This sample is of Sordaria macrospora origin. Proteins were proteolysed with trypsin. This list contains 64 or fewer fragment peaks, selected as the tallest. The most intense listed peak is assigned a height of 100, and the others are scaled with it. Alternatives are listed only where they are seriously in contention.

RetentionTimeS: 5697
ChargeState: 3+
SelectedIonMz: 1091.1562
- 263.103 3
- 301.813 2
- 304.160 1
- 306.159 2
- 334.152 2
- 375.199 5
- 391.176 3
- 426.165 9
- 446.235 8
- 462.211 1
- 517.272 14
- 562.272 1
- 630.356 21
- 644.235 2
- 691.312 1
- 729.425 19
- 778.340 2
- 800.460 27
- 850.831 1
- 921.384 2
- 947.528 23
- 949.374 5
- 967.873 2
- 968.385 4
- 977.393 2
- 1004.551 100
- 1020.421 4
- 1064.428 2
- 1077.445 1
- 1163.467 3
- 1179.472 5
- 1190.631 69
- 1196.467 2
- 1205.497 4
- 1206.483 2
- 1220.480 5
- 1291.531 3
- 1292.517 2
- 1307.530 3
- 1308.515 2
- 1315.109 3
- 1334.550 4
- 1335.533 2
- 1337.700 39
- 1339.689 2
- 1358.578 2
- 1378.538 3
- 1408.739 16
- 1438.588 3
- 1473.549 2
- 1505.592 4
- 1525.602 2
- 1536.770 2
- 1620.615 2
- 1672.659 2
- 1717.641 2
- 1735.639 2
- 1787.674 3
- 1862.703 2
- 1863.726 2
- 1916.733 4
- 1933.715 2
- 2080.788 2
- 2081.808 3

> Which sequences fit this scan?
FDYMSPAHAGQEGNDDQAFWGFAVLAAAER
How sure: 99%

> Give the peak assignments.
y2	304.16
y3	375.20
y4	446.24
y5	517.27
y6	630.36
y7	729.43
y8	800.46
y9	947.53
y10	1004.55
y11	1190.63
y12	1337.70
y13	1408.74
y14	1536.77
b2	263.10
b3	426.17
b5	644.24
b8	949.37
b9	1020.42
b10	1077.45
b11	1205.50
b12	1334.55
b14	1505.59
b15	1620.62
b16	1735.64
b17	1863.73
b18++	967.87
b19	2081.81
b16-H2O	1717.64
b18-H2O	1916.73
a8	921.38
internal FW-CO	306.16
internal FW	334.15
internal FWG	391.18
internal AFWG	462.21
internal PAHAGQ	562.27

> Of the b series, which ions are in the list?
b2, b3, b5, b8, b9, b10, b11, b12, b14, b15, b16, b17, b18 and b19.